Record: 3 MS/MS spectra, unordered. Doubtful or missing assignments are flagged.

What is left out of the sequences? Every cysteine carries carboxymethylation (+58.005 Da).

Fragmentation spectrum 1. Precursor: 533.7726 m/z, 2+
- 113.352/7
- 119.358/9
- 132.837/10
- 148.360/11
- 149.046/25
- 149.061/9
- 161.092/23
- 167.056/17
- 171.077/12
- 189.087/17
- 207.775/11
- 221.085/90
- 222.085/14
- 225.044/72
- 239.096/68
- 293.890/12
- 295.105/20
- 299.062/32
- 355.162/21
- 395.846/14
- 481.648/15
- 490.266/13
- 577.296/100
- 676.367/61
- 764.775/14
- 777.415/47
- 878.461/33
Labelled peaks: 490.27 (y4), 577.30 (y5 +S), 676.37 (y6 +V), 777.42 (y7 +T), 878.46 (y8 +T), 189.09 (b2 +TS), 171.08 (b2-H2O), 161.09 (a2)
Proposed peptide: TSTTVSEVSR
Est. probability: 99%
Modifications: none
Residues the ladder does not order: T1-S2, E7-R10

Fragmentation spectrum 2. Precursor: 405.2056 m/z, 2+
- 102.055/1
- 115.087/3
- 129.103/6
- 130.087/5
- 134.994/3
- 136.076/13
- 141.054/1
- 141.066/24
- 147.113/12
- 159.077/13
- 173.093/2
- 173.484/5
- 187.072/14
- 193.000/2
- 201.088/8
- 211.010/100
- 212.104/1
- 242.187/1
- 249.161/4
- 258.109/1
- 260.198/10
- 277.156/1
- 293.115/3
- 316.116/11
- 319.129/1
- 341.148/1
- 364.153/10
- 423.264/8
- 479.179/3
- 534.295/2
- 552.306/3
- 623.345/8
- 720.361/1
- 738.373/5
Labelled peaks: 147.11 (y1 +K), 260.20 (y2 +L), 423.26 (y3 +Y), 552.31 (y4 +E), 623.35 (y5 +A), 738.37 (y6 +N(+0.98)), 187.07 (b2 +AN(+0.98)), 258.11 (b3 +A), 129.10 (y1-H2O), 130.09 (y1-NH3), 242.19 (y2-H2O), 534.30 (y4-H2O), 720.36 (y6-H2O), 159.08 (a2), 316.12 (internal N(+0.98)AE), 364.15 (internal AEY), 479.18 (internal N(+0.98)AEY), 102.06 (immonium E), 136.08 (immonium Y)
Proposed peptide: AN(+0.98)AEYLK
Est. probability: 99%
Modifications: deamidation on N2
Residues the ladder does not order: none

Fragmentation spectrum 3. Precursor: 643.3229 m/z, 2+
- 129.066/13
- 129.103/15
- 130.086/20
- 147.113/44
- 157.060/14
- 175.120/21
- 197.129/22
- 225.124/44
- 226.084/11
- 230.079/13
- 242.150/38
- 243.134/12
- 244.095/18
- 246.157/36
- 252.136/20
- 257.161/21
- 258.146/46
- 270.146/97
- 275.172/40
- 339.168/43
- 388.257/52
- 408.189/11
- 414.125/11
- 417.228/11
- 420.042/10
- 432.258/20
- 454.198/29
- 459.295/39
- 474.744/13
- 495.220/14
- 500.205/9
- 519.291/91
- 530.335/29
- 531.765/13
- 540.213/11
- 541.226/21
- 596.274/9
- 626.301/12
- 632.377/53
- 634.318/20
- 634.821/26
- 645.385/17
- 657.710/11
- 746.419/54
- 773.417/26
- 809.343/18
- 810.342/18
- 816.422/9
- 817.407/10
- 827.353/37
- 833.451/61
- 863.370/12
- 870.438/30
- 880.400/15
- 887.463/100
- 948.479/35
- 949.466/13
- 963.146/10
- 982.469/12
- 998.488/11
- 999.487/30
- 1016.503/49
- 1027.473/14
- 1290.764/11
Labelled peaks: 147.11 (y1 +K), 275.17 (y2 +Q), 388.26 (y3 +L), 459.30 (y4 +A), 530.34 (y5 +A), 773.42 (y7 +EN), 887.46 (y8 +N), 1016.50 (y9 +E), 157.06 (b1 +(+27.99)-Q), 270.15 (b2 +L), 827.35 (b7), 129.10 (y1-H2O), 130.09 (y1-NH3), 257.16 (y2-H2O), 258.15 (y2-NH3), 870.44 (y8-NH3), 998.49 (y9-H2O), 999.49 (y9-NH3), 252.14 (b2-H2O), 495.22 (b4-H2O), 809.34 (b7-H2O), 129.07 (a1), 242.15 (a2), 634.32 (prec-H2O²⁺), 634.82 (prec-NH3²⁺), 225.12 (internal LE-H2O), 226.08 (internal EN-H2O), 243.13 (internal LE), 244.10 (internal EN), 810.34 (b7-H2O iso1)
Proposed peptide: (+27.99)-QLENENAALQK
Est. probability: 80%
Next best: none of these [20%]

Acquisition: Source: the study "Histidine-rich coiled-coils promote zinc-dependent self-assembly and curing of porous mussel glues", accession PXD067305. Sample: Mytilus edulis. Proteins were subjected to digestion with trypsin. Recorded on Orbitrap Fusion.